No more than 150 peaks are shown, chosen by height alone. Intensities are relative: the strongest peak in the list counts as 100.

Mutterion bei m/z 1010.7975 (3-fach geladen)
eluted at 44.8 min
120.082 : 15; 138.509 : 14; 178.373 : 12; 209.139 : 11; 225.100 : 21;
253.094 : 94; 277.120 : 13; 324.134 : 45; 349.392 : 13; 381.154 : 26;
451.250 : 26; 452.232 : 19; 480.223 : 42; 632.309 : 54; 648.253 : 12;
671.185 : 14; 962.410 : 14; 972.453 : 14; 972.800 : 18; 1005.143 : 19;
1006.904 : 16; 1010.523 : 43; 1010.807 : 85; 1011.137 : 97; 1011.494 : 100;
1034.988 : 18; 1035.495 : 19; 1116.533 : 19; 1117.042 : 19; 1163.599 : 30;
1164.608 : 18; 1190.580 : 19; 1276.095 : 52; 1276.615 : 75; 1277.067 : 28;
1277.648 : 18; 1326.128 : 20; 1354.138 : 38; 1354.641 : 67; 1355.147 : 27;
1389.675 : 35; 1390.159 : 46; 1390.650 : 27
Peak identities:
  120.082 Imm-F
  225.100 a2
  253.094 b2
  277.120 int. FE
  324.134 b3
  381.154 b4
  451.250 y8²⁺
  452.232 a5
  480.223 b5
  632.309 y6
  962.410 b9
  1005.143 precursor-NH3³⁺
  1010.807 precursor³⁺
  1011.137 precursor³⁺+i
  1034.988 y18²⁺
  1035.495 y18²⁺+i
  1116.533 y19²⁺
  1117.042 y19²⁺+i
  1163.599 y10
  1164.608 y10+i
  1276.095 y22²⁺
  1354.138 y24²⁺
  1354.641 y24²⁺+i
  1355.147 y24²⁺+2i
  1389.675 y25²⁺
Top hit: DHAGVGDFYGMFEAQEIFDRIPYAD[-18.0106]GK - 35%; or anything else - 65%

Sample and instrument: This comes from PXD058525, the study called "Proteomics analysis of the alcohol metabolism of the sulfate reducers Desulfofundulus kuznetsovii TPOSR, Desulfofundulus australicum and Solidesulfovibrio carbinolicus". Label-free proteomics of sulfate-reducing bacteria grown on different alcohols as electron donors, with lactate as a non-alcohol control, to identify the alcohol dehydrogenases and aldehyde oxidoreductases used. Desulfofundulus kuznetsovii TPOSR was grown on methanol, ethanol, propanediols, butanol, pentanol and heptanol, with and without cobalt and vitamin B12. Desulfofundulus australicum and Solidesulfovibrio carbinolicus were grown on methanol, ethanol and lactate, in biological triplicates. Sample conditions: material: cells; genotype: wild type; treatment: electron donor: ethanol; dose: 20 mM; medium: sulfate basal medium with cobalt and vitamin B12; time: mid-exponential phase. The peptides result from digestion with trypsin. Instrument: Orbitrap Exploris 480 (fragmentation by HCD).